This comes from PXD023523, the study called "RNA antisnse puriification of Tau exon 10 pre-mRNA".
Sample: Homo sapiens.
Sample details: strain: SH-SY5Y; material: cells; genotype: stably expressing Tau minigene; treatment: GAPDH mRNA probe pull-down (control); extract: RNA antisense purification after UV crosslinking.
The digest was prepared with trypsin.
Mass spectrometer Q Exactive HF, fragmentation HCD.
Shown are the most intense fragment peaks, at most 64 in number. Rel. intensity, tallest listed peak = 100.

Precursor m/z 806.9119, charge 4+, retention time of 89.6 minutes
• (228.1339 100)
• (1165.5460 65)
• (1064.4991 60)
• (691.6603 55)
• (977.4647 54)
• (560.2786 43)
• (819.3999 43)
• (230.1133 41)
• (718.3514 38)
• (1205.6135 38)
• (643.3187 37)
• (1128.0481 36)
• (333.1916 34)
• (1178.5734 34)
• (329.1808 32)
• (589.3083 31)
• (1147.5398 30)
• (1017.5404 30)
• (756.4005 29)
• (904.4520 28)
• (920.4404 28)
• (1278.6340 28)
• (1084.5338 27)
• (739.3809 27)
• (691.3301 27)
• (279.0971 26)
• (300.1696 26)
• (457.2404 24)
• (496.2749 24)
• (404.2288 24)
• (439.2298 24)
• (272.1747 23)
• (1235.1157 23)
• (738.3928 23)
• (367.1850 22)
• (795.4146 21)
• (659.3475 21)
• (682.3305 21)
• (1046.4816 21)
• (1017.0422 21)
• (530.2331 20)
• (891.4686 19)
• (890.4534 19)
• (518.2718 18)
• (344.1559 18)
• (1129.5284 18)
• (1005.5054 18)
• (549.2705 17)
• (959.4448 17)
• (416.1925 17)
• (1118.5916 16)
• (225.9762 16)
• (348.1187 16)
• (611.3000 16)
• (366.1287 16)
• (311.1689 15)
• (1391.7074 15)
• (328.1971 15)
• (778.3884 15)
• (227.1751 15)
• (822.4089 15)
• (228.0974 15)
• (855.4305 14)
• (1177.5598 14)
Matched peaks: 228.1339 b(2) | 311.1689 b(3)-H2O | 329.1808 b(3) | 344.1559 int NTQ | 416.1925 int TQW | 439.2298 b(4)-H2O | 457.2404 b(4) | 496.2749 y(4) | 530.2331 int NTQW | 611.3000 y(5) | 643.3187 b(5) | 738.3928 b(6)-H2O | 739.3809 b(6)-NH3 | 756.4005 b(6) | 890.4534 y(16)(2+) | 904.4520 y(8) | 1005.5054 y(18)(2+) | 1017.5404 y(9) | 1084.5338 y(20)(2+) | 1118.5916 y(10) | 1128.0481 y(21)(2+) | 1178.5734 y(22)(2+) | 1205.6135 y(11) | 1235.1157 y(23)(2+)
ID: INTQWLLTSGTTEANAW[Trp->Kynurenin]KSTLVGHDTFTK
Match probability: 0.85
Other candidates: none found
Modified residues: oxidation to kynurenine on W17; Bond coverage: 16 of 28; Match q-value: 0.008; Species: Streptomyces avidinii; Precursor neutral mass: 3223.618 Da; Order not fixed by the main ion series: I1-N2, G10-T11, T12-E13, A14-K18, V22-H24, T26-K29